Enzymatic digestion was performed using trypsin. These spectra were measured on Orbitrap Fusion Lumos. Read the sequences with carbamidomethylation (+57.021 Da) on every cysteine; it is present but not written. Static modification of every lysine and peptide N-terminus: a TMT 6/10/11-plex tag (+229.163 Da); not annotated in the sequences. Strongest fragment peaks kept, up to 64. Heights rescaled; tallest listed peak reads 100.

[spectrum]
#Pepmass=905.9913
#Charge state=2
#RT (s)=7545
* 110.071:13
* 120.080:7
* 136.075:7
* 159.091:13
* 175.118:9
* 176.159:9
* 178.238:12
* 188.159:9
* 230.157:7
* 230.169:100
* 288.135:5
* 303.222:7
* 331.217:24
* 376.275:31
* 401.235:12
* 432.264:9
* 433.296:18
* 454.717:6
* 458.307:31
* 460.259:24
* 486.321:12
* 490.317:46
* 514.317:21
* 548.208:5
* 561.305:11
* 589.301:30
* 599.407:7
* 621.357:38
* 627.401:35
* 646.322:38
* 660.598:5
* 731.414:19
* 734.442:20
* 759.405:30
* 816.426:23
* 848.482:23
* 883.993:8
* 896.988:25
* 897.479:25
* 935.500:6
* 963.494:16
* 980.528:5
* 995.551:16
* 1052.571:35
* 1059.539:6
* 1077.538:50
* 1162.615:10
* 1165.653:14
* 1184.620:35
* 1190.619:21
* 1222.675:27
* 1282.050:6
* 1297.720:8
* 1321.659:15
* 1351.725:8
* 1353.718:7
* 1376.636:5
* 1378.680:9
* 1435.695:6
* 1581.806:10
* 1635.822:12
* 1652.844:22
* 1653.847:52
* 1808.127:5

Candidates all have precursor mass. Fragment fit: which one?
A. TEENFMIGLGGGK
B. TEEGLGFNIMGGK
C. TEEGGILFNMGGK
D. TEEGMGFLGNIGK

B; TEEGLGFNIMGGK.

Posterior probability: 0.99
Identified fragments:
376.28 → y(1) +K
433.30 → y(2) +G
490.32 → y(3) +G
621.36 → y(4) +M
734.44 → y(5) +I
848.48 → y(6) +N
995.55 → y(7) +F
1052.57 → y(8) +G
1165.65 → y(9) +L
1222.68 → y(10) +G
1351.73 → y(11) +E
331.22 → b(1) +T
460.26 → b(2) +E
589.30 → b(3) +E
646.32 → b(4) +G
759.41 → b(5) +L
816.43 → b(6) +G
963.49 → b(7) +F
1077.54 → b(8) +N
1190.62 → b(9) +I
1321.66 → b(10) +M
1378.68 → b(11) +G
1435.70 → b(12) +G
303.22 → a(1)
432.26 → a(2)
561.31 → a(3)
731.41 → a(5)
935.50 → a(7)
896.99 → parent-H2O++
897.48 → parent-NH3++
120.08 → immonium F
230.17 → whole tag